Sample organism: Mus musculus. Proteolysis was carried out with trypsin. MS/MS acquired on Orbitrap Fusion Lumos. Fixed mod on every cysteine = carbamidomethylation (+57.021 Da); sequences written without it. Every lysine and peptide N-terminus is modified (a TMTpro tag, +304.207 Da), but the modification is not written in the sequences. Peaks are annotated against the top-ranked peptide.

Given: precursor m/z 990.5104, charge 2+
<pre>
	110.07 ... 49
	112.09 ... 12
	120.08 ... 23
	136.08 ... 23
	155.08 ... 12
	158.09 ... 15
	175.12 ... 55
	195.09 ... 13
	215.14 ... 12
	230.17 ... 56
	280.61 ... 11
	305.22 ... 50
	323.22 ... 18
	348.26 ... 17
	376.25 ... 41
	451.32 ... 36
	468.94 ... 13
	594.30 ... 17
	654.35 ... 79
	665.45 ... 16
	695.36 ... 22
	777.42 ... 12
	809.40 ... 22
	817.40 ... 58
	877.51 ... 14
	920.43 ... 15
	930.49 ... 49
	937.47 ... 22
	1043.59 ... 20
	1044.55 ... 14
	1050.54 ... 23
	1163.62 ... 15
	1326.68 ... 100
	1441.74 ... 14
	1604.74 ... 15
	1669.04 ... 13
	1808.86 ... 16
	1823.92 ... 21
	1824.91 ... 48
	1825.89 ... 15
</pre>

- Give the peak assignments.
  m/z 175.12: y1 +R
m/z 594.30: y5
m/z 809.40: y7 +NT
m/z 1050.54: y9 +IQ
m/z 1163.62: y10 +L
m/z 1326.68: y11 +Y
m/z 1604.74: y13 +YD
m/z 376.25: b1 +A
m/z 654.35: b3 +YD
m/z 817.40: b4 +Y
m/z 930.49: b5 +L
m/z 1043.59: b6 +I
m/z 158.09: y1-NH3
m/z 920.43: y8-NH3
m/z 348.26: a1
m/z 112.09: immonium R-NH3
m/z 120.08: immonium F
m/z 136.08: immonium Y
m/z 305.22: intact tag

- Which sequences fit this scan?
  AYDYLIQNTSFANR [90%]